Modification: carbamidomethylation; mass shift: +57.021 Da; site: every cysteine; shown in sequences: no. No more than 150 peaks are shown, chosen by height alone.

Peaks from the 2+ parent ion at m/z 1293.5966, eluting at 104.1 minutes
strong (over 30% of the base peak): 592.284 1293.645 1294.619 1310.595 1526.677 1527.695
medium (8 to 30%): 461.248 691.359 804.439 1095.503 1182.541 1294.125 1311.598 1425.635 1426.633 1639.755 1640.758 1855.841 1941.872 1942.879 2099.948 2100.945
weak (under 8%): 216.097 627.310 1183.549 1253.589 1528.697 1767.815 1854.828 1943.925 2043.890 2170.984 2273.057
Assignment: GGTVTAGTSSQITDGASCMIVMSAQR
Assignment confidence: 0.99
Modifications: only the fixed ones | Monoisotopic mass: 2585.1884 Da | Precursor mass error: -3.8 ppm | Explained intensity: 63% | Bonds covered: 17 of 25 | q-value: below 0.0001 | Protein's organism: Pseudomonas aeruginosa
Interpreted peaks: b3 216.097, y4 461.248, y5 592.284, b8-H2O 627.310, y6 691.359, y7 804.439, y9 1095.503, y10 1182.541, y10 isotope 1183.549, y11 1253.589, y12 1310.595, y12 isotope 1311.598, y13 1425.635, y13 isotope 1426.633, y14 1526.677, y15 1639.755, y15 isotope 1640.758, y16 1767.815, y17 1854.828, y18 1941.872, y18 isotope 1942.879, y20 2099.948, y20 isotope 2100.945, y21 2170.984

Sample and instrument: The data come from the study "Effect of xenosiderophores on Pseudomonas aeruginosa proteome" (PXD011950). The sample originates from Pseudomonas aeruginosa PAO1. Recorded for this sample: strain: PAO1; material: cell lysate; medium: iron-starvation medium. Proteolysis: trypsin. Acquisition instrument: Q Exactive.